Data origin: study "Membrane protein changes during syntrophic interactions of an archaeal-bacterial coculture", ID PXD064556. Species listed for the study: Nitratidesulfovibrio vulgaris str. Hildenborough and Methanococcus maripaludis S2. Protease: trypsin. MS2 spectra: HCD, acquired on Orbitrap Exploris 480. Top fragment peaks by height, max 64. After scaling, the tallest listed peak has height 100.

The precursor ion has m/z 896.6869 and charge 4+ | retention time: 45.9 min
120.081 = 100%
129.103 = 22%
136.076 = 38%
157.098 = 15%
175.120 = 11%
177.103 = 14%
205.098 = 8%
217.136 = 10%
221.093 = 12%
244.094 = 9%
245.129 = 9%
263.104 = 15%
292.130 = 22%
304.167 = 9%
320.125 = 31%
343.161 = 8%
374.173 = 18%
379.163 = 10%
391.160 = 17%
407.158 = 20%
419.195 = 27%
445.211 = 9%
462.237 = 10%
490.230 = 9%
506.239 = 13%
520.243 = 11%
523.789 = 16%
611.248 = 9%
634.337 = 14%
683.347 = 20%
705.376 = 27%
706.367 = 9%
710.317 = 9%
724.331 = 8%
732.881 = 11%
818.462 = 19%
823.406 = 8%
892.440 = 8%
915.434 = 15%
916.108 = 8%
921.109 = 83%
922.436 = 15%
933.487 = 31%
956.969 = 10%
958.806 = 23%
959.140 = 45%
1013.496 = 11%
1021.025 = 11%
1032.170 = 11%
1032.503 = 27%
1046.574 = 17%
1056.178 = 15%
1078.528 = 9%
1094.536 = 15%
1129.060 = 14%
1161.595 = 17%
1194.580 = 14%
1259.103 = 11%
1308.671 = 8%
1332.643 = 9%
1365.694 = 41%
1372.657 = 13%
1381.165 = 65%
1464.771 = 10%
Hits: {"VGFDAGYLPFEMTDKNGNYVGFDIDIAKEMAR": "99%"}
Calculated monoisotopic mass: 3582.6799 Da; Matched intensity: 86%; Cleavages seen: 24 of 31; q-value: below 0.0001; Organism: Nitratidesulfovibrio vulgaris
Assignments: 120.081 -> F immonium, 921.109 -> y24+++, 1381.165 -> y24++, 959.140 -> y25+++ 13C, 1365.694 -> y12+, 136.076 -> Y immonium, 320.125 -> int(GFD), 933.487 -> y8+, 419.195 -> b4+, 1032.503 -> y27+++ 13C, 705.376 -> y6+, 958.806 -> y25+++, 292.130 -> int(AGY), 129.103 -> a2+, 407.158 -> int(DAGY), 683.347 -> y12++, 818.462 -> y7+, 374.173 -> int(PFE), 1161.595 -> y10+, 1046.574 -> y9+, 523.789 -> y9++, 263.104 -> int(FD), 157.098 -> b2+, 634.337 -> y5+, 1194.580 -> y21++, 177.103 -> int(GF-CO), 1129.060 -> y20++, 1372.657 -> y24-NH3++, 506.239 -> y4+, 221.093 -> int(GY), 1021.025 -> y18++, 732.881 -> y13++, 175.120 -> y1+, 1032.170 -> y27+++, 1259.103 -> y22++, 217.136 -> int(PF-CO), 462.237 -> a5+, 1464.771 -> y13+, 956.969 -> y17++, 244.094 -> int(DAG), 245.129 -> int(PF), 1078.528 -> y19++, 490.230 -> b5+, 304.167 -> b3+, 710.317 -> b7+, 1332.643 -> y23++, 1308.671 -> y11+, 892.440 -> prec-NH3++++, 205.098 -> int(GF), 823.406 -> b8+